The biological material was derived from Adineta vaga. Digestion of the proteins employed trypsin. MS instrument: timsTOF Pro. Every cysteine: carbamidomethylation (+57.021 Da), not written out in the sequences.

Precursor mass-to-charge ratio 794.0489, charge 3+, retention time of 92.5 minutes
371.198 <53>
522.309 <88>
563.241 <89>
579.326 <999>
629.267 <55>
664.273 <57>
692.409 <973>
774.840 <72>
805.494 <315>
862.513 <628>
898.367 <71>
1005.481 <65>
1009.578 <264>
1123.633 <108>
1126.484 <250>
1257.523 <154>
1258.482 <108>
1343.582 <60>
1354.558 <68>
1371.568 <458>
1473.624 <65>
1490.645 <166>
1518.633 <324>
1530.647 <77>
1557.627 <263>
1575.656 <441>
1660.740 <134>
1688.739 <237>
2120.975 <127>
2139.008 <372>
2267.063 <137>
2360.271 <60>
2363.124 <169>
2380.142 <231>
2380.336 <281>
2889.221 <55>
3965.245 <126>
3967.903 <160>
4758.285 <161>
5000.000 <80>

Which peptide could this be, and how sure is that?
IQECTHELDMNFGLLGSLFR 99%

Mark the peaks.
371.20 -> b3; 522.31 -> y4; 579.33 -> y5; 629.27 -> b10^2; 692.41 -> y6; 805.49 -> y7; 862.51 -> y8; 898.37 -> b7; 1005.48 -> y17^2; 1009.58 -> y9; 1123.63 -> y10; 1126.48 -> b9; 1257.52 -> b10; 1343.58 -> a11; 1371.57 -> b11; 1490.65 -> a12; 1518.63 -> b12; 1575.66 -> b13; 1660.74 -> a14; 1688.74 -> b14; 2120.98 -> y18-H2O; 2139.01 -> y18; 2267.06 -> y19; 2380.14 -> parent

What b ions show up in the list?
b3, b7, b9, b10, b11, b12, b13 and b14.